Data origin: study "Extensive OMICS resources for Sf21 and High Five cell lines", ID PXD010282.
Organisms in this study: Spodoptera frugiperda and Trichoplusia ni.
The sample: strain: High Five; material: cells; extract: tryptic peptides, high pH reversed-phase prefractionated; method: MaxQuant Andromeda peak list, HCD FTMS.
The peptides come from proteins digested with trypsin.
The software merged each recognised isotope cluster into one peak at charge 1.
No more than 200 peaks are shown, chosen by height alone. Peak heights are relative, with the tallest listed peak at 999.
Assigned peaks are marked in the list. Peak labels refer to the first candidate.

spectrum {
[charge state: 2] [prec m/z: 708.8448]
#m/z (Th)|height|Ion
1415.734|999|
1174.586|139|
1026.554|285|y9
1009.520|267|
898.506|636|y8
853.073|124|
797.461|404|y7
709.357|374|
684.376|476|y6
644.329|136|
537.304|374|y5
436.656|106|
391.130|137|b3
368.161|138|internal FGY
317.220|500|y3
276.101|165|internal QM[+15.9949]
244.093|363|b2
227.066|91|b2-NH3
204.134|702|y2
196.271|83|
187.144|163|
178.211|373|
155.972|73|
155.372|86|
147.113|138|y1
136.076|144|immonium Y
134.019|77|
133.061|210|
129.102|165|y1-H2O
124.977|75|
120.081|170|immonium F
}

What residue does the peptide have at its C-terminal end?
It is lysine (K).

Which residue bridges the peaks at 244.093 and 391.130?
Observed difference: 147.037. Matching residue: methionine (M) with oxidation. Residue mass: 147.035.

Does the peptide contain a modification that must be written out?
Yes, it is modified: oxidation on M3.

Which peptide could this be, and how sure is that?
DQM[+15.9949]QTLFGYLGK
P(correct): 99%

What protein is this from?
Probable splicing factor, arginine/serine-rich 7 isoform X1 (LOC118266089, A0A2H1VGH1, Spodoptera frugiperda), residues 27 to 38 (shared; other genes: 1).

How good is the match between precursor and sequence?
Theory gives m/z 708.8450; the error is then -0.3 ppm.

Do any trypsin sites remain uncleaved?
Missed cleavages: none.

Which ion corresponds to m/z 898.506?
m/z 898.506 corresponds to y8, i.e. the last 8 residues (TLFGYLGK), charge 1+.